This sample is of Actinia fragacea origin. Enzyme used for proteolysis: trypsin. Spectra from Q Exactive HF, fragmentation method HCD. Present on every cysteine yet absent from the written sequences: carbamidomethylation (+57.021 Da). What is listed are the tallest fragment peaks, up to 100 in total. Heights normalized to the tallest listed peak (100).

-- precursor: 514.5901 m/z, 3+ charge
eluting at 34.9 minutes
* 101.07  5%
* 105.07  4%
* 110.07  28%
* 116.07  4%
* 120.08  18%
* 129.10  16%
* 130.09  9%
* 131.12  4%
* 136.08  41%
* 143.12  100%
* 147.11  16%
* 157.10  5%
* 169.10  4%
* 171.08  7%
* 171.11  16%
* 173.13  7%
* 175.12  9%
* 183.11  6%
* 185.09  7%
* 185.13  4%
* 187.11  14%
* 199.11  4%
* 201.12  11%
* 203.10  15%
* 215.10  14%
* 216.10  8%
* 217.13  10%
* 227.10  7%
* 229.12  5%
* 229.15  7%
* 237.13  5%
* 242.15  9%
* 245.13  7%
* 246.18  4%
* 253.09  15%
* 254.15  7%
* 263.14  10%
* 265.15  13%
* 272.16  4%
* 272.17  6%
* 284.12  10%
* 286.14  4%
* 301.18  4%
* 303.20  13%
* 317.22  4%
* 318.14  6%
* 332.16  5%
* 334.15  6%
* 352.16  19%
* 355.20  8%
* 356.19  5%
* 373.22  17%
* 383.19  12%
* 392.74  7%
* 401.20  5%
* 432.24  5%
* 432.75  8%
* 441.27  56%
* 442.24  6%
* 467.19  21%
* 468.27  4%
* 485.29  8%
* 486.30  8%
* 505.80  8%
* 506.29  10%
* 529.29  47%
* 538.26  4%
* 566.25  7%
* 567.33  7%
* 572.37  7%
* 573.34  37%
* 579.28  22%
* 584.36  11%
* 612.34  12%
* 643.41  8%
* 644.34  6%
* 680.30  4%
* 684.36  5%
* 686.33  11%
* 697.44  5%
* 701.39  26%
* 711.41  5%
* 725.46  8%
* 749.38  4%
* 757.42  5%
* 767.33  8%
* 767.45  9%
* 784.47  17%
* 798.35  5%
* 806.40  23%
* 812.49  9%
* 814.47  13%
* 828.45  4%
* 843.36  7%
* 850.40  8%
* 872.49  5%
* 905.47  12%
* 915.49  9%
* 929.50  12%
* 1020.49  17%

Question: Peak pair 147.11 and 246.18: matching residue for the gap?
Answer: Difference 99.07, in line with valine (V) (residue mass 99.07).

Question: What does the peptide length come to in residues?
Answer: It contains 15 residues.

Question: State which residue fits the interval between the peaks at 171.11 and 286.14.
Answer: Between the peaks lies a gap of 115.03, matching aspartate (D), for which the residue mass is 115.03.

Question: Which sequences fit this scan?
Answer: GIDVHDVGGYPEGVK (confident, 99%)

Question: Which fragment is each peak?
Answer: {"immonium H": 110.07, "y1-H2O": 129.10, "y1-NH3": 130.09, "immonium Y": 136.08, "a2": 143.12, "y1": 147.11, "b2": 171.11, "y2-NH3": 229.15, "y2": 246.18, "y5++": 265.15, "PEG internal": 284.12, "b3": 286.14, "y3": 303.20, "GYP internal": 318.14, "DVH internal": 352.16, "PEGV internal": 383.19, "DVHD internal": 467.19, "y5": 529.29, "y11++": 579.28, "y13++": 686.33, "y7": 749.38, "y8": 806.40, "b9": 850.40, "y9": 905.47, "y10": 1020.49}

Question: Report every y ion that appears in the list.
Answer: y1, y2, y3, y5, y7, y8, y9, y10, y11 and y13.